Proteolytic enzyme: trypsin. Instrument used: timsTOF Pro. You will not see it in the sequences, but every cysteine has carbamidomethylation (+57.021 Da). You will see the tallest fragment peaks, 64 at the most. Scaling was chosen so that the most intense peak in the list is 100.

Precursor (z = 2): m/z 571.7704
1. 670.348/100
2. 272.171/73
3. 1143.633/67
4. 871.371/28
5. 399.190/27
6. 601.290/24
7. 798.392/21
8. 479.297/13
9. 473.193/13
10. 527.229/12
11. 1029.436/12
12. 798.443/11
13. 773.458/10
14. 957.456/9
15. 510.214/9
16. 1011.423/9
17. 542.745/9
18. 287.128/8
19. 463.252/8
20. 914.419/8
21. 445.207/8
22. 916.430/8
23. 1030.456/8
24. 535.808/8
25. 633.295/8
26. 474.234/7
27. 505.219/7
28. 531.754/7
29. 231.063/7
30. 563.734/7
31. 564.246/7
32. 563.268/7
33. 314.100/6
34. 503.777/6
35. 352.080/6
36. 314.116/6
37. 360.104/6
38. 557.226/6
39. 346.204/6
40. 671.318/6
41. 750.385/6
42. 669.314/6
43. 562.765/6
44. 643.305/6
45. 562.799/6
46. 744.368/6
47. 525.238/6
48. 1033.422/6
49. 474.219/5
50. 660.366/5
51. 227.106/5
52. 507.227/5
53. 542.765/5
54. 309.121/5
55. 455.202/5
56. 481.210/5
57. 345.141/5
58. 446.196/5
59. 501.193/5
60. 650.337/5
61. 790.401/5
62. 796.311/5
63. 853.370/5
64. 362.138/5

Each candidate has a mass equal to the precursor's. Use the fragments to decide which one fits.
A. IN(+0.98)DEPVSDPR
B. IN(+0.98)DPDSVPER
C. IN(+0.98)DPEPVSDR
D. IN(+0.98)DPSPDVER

Best fit: A
Compare the matched b and y ions: 8 for A, 2 for B, 2 for C and 2 for D.

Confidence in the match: 95%
Labelled peaks: 272.171: y2; 360.104: int N(+0.98)DE; 399.190: int PVSD; 473.193: b4; 474.234: y4; 562.765: prec-H2O 2+; 563.268: prec-H2O 2+ iso1; 669.314: b6; 670.348: y6; 853.370: b8-H2O; 871.371: b8; 914.419: y8; 1011.423: y9-H2O; 1029.436: y9